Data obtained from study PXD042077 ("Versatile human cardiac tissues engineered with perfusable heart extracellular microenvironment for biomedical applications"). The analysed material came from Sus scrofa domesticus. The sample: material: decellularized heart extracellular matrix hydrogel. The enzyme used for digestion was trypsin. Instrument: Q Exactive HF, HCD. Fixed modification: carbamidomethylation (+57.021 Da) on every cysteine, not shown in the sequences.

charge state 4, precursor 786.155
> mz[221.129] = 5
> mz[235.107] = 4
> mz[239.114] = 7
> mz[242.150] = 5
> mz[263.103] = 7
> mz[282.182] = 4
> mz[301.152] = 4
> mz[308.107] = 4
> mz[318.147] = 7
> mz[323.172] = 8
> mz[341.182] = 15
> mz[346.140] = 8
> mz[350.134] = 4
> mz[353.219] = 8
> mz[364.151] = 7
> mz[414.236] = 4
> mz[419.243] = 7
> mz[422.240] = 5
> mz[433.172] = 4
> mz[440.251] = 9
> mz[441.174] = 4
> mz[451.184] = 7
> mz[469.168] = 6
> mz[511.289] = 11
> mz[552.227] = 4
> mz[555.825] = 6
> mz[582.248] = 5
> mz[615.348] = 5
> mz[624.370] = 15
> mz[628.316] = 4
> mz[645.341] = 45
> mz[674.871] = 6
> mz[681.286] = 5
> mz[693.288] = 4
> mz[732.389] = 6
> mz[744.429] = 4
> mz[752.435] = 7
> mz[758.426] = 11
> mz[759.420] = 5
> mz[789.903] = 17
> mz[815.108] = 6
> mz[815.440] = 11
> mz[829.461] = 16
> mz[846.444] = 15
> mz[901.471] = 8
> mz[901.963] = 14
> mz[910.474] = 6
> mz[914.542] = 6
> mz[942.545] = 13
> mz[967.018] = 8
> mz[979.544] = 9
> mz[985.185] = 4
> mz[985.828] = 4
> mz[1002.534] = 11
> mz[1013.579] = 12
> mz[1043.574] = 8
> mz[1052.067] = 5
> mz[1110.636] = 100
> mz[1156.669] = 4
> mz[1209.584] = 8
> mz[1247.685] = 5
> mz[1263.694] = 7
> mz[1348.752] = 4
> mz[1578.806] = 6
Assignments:
| m/z | ion |
|---|---|
| 419.243 | y3 +LMR |
| 645.341 | y5 +PE |
| 323.172 | y5 2+ |
| 758.426 | y6 +I |
| 829.461 | y7 +A |
| 942.545 | y8 +L |
| 1013.579 | y9 +A |
| 1110.636 | y10 +P |
| 555.825 | y10 2+ |
| 1247.685 | y11 +H |
| 1348.752 | y12 +T |
| 674.871 | y12 2+ |
| 732.389 | y13 2+ +D |
| 1578.806 | y14 +N[+0.9840] |
| 789.903 | y14 2+ |
| 846.444 | y15 2+ +L |
| 910.474 | y16 2+ +Q |
| 967.018 | y17 2+ +I |
| 1002.534 | y18 2+ +A |
| 1052.067 | y19 2+ +V |
| 815.108 | y22 3+ +PDK |
| 985.185 | y26 3+ |
| 451.184 | b4 |
| 552.227 | b5 +T |
| 1209.584 | b11 |
| 628.316 | y5-NH3 |
| 615.348 | y11-H2O 2+ |
| 901.471 | y16-H2O 2+ |
| 901.963 | y16-NH3 2+ |
| 318.147 | b3-H2O |
| 433.172 | b4-H2O |
| 681.286 | b6-H2O |
| 235.107 | int(SF) |
| 239.114 | int(TH) |
| 242.150 | int(IQ) |
| 263.103 | int(FD) |
| 282.182 | int(PAL) |
| 341.182 | int(PDK) |
| 346.140 | int(FDT-H2O) |
| 350.134 | int(SFD) |
| 353.219 | int(PALA) |
| 364.151 | int(FDT) |
| 414.236 | int(DKVA) |
| 440.251 | int(PDKV) |
| 469.168 | int(N[+0.9840]DTH) |
| 511.289 | int(PDKVA) |
| 624.370 | int(PDKVAI) |
| 815.440 | y22 3+ iso1 |
ID: TSFDTFPDKVAIQLN[+0.9840]DTHPALAIPELMR
Estimated probability: 0.99
Modified residues: deamidation on N15 | Elemental formula: C141H221N35O44S | Monoisotopic mass: 3140.5852 Da | Cleavages seen: 20 of 27 | Precursor neutral mass: 3140.591 Da